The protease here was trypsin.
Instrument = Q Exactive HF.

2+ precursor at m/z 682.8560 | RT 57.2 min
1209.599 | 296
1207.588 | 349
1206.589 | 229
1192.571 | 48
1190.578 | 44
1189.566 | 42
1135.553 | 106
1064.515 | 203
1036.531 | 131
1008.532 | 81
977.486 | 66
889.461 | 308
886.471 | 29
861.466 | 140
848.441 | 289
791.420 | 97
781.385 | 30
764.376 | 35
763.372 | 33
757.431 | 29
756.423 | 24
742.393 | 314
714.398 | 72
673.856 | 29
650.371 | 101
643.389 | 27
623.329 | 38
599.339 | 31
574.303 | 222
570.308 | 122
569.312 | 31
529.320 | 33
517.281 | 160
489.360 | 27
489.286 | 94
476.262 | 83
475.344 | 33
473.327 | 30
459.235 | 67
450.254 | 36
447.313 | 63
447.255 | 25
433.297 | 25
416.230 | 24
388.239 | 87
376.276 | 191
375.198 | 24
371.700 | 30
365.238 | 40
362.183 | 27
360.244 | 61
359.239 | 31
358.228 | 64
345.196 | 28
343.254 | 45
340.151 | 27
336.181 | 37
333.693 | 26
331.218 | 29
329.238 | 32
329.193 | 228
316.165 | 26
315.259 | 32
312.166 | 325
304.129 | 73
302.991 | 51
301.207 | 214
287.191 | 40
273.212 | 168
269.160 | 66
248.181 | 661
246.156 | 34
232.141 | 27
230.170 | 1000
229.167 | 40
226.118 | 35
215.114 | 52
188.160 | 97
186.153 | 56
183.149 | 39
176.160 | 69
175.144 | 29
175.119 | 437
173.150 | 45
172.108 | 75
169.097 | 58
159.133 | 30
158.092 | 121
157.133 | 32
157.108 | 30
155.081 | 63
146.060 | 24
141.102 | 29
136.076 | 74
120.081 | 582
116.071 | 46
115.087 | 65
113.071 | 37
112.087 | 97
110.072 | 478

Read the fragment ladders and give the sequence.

The precursor at m/z 682.8560, charge 2+, has a neutral mass of 1363.697 Da.

Start at 19.018 (water plus a proton) and follow the y series from the C-terminus:
y1 175.119: +156.101 = R
y2 232.141: +57.022 = G
y3 329.193: +97.052 = P
y4 476.262: +147.069 = F
y5 623.329: +147.067 = F
y7 791.420: +168.091 = maybe A + P; order not shown
y8 848.441: +57.021 = G
y9 977.486: +129.045 = E
y10 1064.515: +87.029 = S
Beyond the last y ion, up to the whole peptide (MH+): 300.19 = A with the terminal +229.16

b series, read from the N-terminus, beginning at a proton (1.007):
b1 301.207: +300.200 = A with the terminal +229.16
b2 388.239: +87.032 = S
b3 517.281: +129.042 = E
b4 574.303: +57.022 = G
b6 742.393: +168.090 = maybe A + P; order not shown
b7 889.461: +147.068 = F
b8 1036.531: +147.070 = F
Last b ion to MH+ minus water: 310.16 = an unread stretch

What the steps support is [TMT6plex]-ASEG[168.090]FFPGR; they leave the rest open.

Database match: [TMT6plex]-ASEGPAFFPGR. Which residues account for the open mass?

168.090 Da is PA, whose residues add up to 168.090.
Whole peptide: calculated 1363.709 Da, measured 1363.697.

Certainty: 99%
Fragment assignments:
y1: 175.119
y2: 232.141
y3: 329.193
y4: 476.262
y5: 623.329
y5++: 312.166
y7: 791.420
y8: 848.441
y9: 977.486
y10: 1064.515
b1: 301.207
b2: 388.239
b3: 517.281
b4: 574.303
b6: 742.393
b7: 889.461
b8: 1036.531
y1-H2O: 157.108
y1-NH3: 158.092
y2-NH3: 215.114
y4-NH3: 459.235
a1: 273.212
a2: 360.244
a3: 489.286
a6: 714.398
a7: 861.466
a8: 1008.532
precursor-H2O++: 673.856
int. PA-CO: 141.102
int. GP: 155.081
int. PA: 169.097
int. GPA: 226.118
int. PAF: 316.165
imm R-NH3: 112.087
imm F: 120.081
intact tag: 230.170